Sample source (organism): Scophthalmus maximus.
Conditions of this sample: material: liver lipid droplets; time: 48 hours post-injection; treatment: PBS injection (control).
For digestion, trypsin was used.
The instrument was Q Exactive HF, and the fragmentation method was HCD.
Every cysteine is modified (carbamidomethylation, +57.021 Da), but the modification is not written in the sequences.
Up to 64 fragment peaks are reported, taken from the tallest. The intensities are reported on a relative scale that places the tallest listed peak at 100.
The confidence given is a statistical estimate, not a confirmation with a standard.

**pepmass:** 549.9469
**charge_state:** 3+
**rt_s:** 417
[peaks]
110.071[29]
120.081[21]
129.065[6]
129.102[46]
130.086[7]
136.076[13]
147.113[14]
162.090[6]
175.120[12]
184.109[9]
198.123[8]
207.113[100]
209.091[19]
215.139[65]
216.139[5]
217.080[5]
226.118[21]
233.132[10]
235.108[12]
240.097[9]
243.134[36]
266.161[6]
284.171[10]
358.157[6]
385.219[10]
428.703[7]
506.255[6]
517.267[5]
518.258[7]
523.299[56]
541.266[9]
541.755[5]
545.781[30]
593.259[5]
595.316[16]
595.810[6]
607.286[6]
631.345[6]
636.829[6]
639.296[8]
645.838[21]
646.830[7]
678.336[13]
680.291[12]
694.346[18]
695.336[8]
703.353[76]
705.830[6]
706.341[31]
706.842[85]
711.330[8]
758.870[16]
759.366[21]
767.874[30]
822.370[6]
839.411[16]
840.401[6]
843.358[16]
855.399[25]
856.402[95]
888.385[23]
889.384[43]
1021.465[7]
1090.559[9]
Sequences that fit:
* LEDTVGGHAHFVTHK, 0.99
Modified residues: none; Calculated monoisotopic mass: 1646.8165 Da; Precursor error: +1.4 ppm; Explained intensity: 40%; Cleavages seen: 9 of 14; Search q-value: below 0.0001; Measured neutral mass: 1646.819 Da
Peaks accounted for: [(110.071, "immonium H"), (120.081, "immonium F"), (129.102, "y1-H2O"), (130.086, "y1-NH3"), (147.113, "y1"), (184.109, "y3-H2O^2"), (215.139, "a2"), (243.134, "b2"), (266.161, "y2-H2O"), (284.171, "y2"), (358.157, "b3"), (385.219, "y3"), (517.267, "y9^2"), (545.781, "y10^2"), (595.316, "y11^2"), (636.829, "y12-H2O^2"), (645.838, "y12^2"), (694.346, "y13-H2O^2"), (703.353, "y13^2"), (758.870, "y14-H2O^2"), (759.366, "y14-NH3^2"), (767.874, "y14^2"), (1090.559, "y10")]